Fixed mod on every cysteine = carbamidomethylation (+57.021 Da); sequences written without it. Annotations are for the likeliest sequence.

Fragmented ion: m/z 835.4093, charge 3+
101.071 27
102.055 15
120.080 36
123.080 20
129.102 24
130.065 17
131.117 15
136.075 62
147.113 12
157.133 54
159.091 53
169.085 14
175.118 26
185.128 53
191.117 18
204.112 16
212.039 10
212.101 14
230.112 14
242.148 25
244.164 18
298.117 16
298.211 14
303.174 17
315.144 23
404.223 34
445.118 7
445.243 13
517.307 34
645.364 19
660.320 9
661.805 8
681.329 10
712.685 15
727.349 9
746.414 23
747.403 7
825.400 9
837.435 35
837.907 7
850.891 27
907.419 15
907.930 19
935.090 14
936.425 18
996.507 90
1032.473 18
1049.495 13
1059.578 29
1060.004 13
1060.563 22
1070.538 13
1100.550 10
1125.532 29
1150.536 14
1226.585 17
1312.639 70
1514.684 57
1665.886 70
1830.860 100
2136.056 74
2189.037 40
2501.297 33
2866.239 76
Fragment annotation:
- 996.507: y8
- 136.075: immonium Y
- 157.133: a2
- 185.128: b2
- 404.223: y3
- 517.307: y4
- 1125.532: y9
- 101.071: immonium Q
- 175.118: y1
- 746.414: y6
- 645.364: y5
- 936.425: b9
- 1226.585: y10
- 303.174: y2
- 102.055: immonium E
- 298.211: b3
- 1049.495: b10
Plausible peptides:
#1 AILGSYDSELTQTEYSTQLTQR (confidence 99%)
Elemental formula: C107H170N28O41; Error: -0.7 ppm; Intensity explained: 31%; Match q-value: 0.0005; Source protein: Mitotic spindle assembly checkpoint protein MAD1 (Mad1l1, Q9WTX8); Position in protein: 413-434; Protein's organism: Mus musculus; Residues the ladder does not order: A1-I2, G4-E9, T11-Q12, Y15-S16

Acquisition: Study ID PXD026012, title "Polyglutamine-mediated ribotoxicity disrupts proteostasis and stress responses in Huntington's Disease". Organisms in this study: Homo sapiens and Mus musculus. Experimental condition: method: HCD, Orbitrap MS/MS peak list (MaxQuant). Digested with trypsin. Charge deconvolution was applied to those fragments whose charge was readable.